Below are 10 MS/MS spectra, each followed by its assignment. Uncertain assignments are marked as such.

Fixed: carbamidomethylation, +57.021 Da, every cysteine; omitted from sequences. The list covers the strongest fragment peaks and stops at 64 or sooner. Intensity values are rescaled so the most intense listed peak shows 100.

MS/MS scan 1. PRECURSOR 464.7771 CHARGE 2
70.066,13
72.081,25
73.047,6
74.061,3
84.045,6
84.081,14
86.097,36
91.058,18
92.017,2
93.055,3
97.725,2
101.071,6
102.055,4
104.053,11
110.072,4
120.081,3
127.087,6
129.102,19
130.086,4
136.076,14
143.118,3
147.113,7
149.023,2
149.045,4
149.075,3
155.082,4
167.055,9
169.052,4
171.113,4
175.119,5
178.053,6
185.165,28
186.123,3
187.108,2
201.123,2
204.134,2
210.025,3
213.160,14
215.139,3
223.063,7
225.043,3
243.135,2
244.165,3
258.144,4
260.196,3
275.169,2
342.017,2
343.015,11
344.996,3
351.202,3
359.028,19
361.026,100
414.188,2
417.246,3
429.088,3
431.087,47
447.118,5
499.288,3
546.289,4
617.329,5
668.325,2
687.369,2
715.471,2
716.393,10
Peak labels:
V immonium 72.081
E-H2O immonium 84.045
K-NH3 immonium 84.081
L/I immonium 86.097
Q immonium 101.071
E immonium 102.055
y1-H2O 129.102
y1-NH3 130.086
y1 147.113
a2 185.165
b2 213.160
y2-NH3 258.144
y2 275.169
y4 417.246
y5 546.289
y6 617.329
y7 716.393
Candidate sequences:
* LVVAEAAQK (99%)
Explained intensity: 34%
Bonds covered: 6 of 8

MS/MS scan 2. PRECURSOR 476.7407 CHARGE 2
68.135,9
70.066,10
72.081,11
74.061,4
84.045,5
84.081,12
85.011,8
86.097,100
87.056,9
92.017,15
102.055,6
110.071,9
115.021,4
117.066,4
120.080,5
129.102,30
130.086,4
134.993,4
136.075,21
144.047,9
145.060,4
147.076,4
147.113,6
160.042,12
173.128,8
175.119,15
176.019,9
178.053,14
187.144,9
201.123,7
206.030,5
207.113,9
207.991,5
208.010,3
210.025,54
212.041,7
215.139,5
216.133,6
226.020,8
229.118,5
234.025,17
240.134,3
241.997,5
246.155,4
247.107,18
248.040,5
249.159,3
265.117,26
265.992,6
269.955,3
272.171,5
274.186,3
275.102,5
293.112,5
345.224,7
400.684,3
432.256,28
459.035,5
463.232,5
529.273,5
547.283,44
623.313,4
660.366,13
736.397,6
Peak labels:
V immonium 72.081
E-H2O immonium 84.045
L/I immonium 86.097
a1 102.055
Y immonium 136.075
y1 175.119
internal ID-CO 201.123
internal ID 229.118
a2 265.117
y2 274.186
b2-H2O 275.102
b2 293.112
y3 345.224
y4 432.256
y5-H2O 529.273
y5 547.283
y6 660.366
Candidate sequences:
* EYIDSAVR (99%)
Explained intensity: 44%
Bonds covered: 6 of 7
From protein: Small ribosomal subunit protein uS3y (RPS3B, Q9M339)

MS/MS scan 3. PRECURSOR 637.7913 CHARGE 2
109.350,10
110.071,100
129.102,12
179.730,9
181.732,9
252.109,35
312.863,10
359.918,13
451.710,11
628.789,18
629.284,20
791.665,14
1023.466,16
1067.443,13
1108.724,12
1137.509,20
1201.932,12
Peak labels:
H immonium 110.071
b2 252.109
prec-H2O²⁺ 628.789
prec-NH3²⁺ 629.284
y8 1023.466
Candidate sequences:
* NHEDELQSFR (60%)

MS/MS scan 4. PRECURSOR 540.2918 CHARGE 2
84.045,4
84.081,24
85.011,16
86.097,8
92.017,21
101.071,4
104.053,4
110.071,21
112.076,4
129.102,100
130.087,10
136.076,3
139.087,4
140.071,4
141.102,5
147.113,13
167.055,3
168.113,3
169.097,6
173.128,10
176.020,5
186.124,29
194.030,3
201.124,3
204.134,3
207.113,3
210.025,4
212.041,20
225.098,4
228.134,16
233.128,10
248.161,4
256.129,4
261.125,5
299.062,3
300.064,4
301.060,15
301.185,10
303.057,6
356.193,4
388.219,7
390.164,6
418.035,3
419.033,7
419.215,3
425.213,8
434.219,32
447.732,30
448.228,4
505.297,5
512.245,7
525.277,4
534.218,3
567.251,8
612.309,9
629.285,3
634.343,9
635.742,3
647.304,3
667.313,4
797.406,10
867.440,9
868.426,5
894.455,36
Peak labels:
E-H2O immonium 84.045
K-NH3 immonium 84.081
L/I immonium 86.097
y1-H2O 129.102
y1-NH3 130.087
Y immonium 136.076
y1 147.113
b2-H2O 168.113
b2-NH3 169.097
b2 186.124
y2 248.161
internal PYE 390.164
y8²⁺ 447.732
y5 505.297
internal PYEGS 534.218
y6 634.343
internal PYEGSI 647.304
y7 797.406
y8 894.455
Candidate sequences:
* GKPYEGSITK (99%)
Explained intensity: 48%
Bonds covered: 6 of 9

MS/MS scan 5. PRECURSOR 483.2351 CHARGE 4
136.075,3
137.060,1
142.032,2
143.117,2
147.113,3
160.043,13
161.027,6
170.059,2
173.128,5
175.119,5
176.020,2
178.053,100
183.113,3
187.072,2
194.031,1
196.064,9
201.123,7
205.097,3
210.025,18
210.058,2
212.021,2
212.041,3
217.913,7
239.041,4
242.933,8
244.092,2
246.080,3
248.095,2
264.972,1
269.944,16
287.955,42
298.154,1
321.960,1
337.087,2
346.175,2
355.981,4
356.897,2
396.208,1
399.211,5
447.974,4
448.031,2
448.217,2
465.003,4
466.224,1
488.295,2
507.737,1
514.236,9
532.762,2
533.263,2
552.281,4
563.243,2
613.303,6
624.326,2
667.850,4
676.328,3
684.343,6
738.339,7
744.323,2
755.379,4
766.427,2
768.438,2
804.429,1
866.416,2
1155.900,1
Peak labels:
y1 175.119
b2 205.097
y5-H2O²⁺ 298.154
y3 399.211
y4 514.236
y5 613.303
y6 684.343
y7 755.379
y8-NH3 866.416
Candidate sequences:
* FGVSRQEQDQAAVDSHR (90%)
Explained intensity: 11%
Bonds covered: 7 of 16
From protein: 3-ketoacyl-CoA thiolase 2, peroxisomal (PED1, Q56WD9)

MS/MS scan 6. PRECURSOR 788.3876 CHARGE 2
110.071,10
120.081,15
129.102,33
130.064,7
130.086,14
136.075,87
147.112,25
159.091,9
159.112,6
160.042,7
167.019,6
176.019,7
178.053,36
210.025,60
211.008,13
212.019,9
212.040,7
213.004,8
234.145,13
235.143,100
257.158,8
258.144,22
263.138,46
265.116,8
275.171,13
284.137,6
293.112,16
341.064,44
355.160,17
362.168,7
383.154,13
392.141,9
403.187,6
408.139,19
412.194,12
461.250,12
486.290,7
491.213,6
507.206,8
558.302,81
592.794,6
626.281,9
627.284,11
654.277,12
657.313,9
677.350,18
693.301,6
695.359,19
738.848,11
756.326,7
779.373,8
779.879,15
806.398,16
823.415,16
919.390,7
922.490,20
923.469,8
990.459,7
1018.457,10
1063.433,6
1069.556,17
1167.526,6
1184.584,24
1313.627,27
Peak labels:
H immonium 110.071
F immonium 120.081
y1-H2O 129.102
y1-NH3 130.086
Y immonium 136.075
y1 147.112
W immonium 159.091
a2 235.143
y2-H2O 257.158
y2-NH3 258.144
b2 263.138
internal YE-CO 265.116
y2 275.171
internal PW 284.137
internal YE 293.112
internal DFV 362.168
internal EDF 392.141
internal YED 408.139
internal PWQ 412.194
y3 461.250
internal EDFV 491.213
b4 507.206
y4 558.302
y9²⁺ 592.794
a5 626.281
b5 654.277
y10²⁺ 657.313
y5 695.359
y11²⁺ 738.848
prec-H2O²⁺ 779.373
prec-NH3²⁺ 779.879
y6-NH3 806.398
y6 823.415
y7 922.490
a8 990.459
b8 1018.457
y8 1069.556
y9 1184.584
y10 1313.627
Candidate sequences:
* VYEDFVQHPWQK (90%)
Explained intensity: 70%
Bonds covered: 11 of 11

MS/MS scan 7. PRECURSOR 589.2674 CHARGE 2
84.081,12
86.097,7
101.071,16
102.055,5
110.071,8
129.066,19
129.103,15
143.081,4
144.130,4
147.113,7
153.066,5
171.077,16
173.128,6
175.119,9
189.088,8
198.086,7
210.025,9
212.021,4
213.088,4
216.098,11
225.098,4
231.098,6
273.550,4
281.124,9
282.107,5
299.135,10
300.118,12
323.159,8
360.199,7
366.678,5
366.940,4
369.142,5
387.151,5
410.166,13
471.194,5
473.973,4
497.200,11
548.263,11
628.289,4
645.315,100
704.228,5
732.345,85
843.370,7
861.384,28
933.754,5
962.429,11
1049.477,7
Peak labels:
a2 101.071
E immonium 102.055
b2 129.066
internal ST-H2O 171.077
y1 175.119
internal ST 189.088
b3-H2O 198.086
internal TE-H2O 213.088
b3 216.098
internal TE 231.098
b4-H2O 299.135
y6²⁺ 323.159
y3 360.199
y7²⁺ 366.678
y5 548.263
y6-NH3 628.289
y6 645.315
y7 732.345
y8-H2O 843.370
y8 861.384
y9 962.429
y10 1049.477
Candidate sequences:
* GASTESPGMNAR (99%)
Explained intensity: 69%
Bonds covered: 8 of 11

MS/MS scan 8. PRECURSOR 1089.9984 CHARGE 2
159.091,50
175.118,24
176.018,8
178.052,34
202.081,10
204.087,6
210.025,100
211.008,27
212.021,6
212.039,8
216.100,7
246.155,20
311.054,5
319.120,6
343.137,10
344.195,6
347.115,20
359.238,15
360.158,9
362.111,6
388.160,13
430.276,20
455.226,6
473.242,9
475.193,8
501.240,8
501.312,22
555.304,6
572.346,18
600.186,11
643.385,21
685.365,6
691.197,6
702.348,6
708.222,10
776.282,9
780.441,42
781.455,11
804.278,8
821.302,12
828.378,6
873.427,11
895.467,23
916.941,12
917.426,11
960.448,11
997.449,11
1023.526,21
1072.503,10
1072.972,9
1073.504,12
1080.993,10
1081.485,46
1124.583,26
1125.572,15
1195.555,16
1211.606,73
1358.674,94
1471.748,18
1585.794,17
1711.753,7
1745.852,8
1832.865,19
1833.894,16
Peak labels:
W immonium 159.091
y1 175.118
y2 246.155
a2 319.120
b2 347.115
y3 359.238
internal SCN 362.111
internal CNI 388.160
y4 430.276
internal SCNI 475.193
y5 501.312
y6 572.346
y7 643.385
b5-NH3 691.197
b5 708.222
y8 780.441
b6-NH3 804.278
b6 821.302
y16²⁺ 873.427
y9 895.467
y17²⁺ 916.941
y10 1023.526
prec-H2O²⁺ 1080.993
prec-NH3²⁺ 1081.485
y11 1124.583
y12 1211.606
y13 1358.674
y14 1471.748
y15 1585.794
y16 1745.852
y17 1832.865
Candidate sequences:
* WCSCNIFSTQDHAAAAIAR (99%)
Explained intensity: 62%
Bonds covered: 17 of 18

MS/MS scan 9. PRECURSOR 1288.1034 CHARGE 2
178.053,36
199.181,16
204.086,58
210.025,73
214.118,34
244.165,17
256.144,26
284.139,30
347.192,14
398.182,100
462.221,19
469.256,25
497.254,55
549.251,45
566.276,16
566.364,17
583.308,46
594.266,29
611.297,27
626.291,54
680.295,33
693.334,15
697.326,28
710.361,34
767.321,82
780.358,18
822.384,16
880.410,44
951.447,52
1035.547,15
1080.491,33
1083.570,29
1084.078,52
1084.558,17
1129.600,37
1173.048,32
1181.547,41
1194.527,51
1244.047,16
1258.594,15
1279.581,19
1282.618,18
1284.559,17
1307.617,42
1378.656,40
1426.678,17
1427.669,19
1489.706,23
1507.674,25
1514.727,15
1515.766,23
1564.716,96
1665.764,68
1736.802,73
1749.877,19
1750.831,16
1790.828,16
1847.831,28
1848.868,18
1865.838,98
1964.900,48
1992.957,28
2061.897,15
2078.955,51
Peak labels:
b2 214.118
internal PW-CO 256.144
internal PW 284.139
y3 347.192
internal NPW 398.182
y4 462.221
a4 469.256
b4 497.254
y5 549.251
b5-NH3 594.266
b5 611.297
internal PWNVE 626.291
y6 680.295
b6-NH3 693.334
internal PWNVEA 697.326
b6 710.361
y7 767.321
b7-NH3 822.384
y8 880.410
y9 951.447
y10 1080.491
y22-NH3²⁺ 1173.048
y22²⁺ 1181.547
y11 1194.527
prec-NH3²⁺ 1279.581
y12 1307.617
y13 1378.656
y14-H2O 1489.706
y14 1507.674
y15 1564.716
y16 1665.764
y17 1736.802
y18-H2O 1847.831
y18 1865.838
y19 1964.900
y20-NH3 2061.897
y20 2078.955
Candidate sequences:
* VNPWNVEATGEALNEALSMSDAEK (99%)
Explained intensity: 69%
Bonds covered: 19 of 23
From protein: Probable alpha,alpha-trehalose-phosphate synthase [UDP-forming] 7 (TPS7, Q9LMI0)

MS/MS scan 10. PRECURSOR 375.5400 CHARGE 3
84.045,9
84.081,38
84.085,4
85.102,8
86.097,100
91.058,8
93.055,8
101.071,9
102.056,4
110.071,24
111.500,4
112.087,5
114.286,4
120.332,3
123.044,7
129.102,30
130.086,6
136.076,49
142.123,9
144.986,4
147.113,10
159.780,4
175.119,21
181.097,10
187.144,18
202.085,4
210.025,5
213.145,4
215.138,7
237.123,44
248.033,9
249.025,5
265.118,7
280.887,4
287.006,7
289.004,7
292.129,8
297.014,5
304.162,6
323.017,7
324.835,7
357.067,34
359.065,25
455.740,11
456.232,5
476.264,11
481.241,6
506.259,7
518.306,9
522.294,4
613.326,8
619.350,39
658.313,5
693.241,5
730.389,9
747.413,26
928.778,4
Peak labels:
Q-NH3 immonium 84.045
K-NH3 immonium 84.081
L/I immonium 86.097
Q immonium 101.071
R-NH3 immonium 112.087
Y immonium 136.076
y1 175.119
a2 187.144
b2 215.138
internal TY-CO 237.123
internal TY 265.118
internal YQ 292.129
y7³⁺ 304.162
y7²⁺ 455.740
b4 506.259
y4 518.306
y5 619.350
y6-NH3 730.389
y6 747.413
Candidate sequences:
* LTYQTTNKR (99%)
Explained intensity: 57%
Bonds covered: 5 of 8

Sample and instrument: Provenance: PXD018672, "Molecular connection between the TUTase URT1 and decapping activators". The sample was taken from Arabidopsis thaliana. Arabidopsis plants expressing tagged URT1 or a mutant form (m1URT1) were used for immunoprecipitation with formaldehyde crosslinking, followed by LC-MS/MS to find URT1 interacting proteins. Tagged-URT1 pull-downs were compared with control pull-downs from Col-0 or GFP-only plants. Digestion was done with trypsin.